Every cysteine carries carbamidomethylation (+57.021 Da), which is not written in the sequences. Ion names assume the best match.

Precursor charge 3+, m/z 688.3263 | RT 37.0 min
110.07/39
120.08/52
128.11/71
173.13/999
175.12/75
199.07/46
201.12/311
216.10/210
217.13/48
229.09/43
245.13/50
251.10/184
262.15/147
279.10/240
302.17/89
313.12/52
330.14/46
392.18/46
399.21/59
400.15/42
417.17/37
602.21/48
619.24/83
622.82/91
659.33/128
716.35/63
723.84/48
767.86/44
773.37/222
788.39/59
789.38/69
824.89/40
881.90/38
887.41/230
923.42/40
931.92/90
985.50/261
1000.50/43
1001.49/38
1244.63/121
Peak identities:
y1	175.12
y2	262.15
y3	399.21
y5	659.33
y6	716.35
y7	773.37
y8	887.41
y9	1000.50
y11	1244.63
y11^2	622.82
y13^2	723.84
y17^2	931.92
b2	201.12
b3	302.17
y2-NH3	245.13
y17-NH3^2	923.42
a2	173.13
internal TN	216.10
internal NN	229.09
internal TNN	330.14
internal TNNS	417.17
immonium H	110.07
immonium F	120.08
Candidates:
  SITNNSSDPFLNGGPYHSR | 0.99
Theoretical neutral mass: 2061.9504 Da
Mass error: +3.2 ppm
Backbone bonds with an ion: 12 of 18
Protein's organism: Homo sapiens
Residues whose order the peaks leave open: S1-I2, N4-S6, S7-D8, P9-F10, P15-Y16

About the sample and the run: Sample origin: Homo sapiens. Proteins were proteolysed with trypsin. Which fragmentation method? HCD.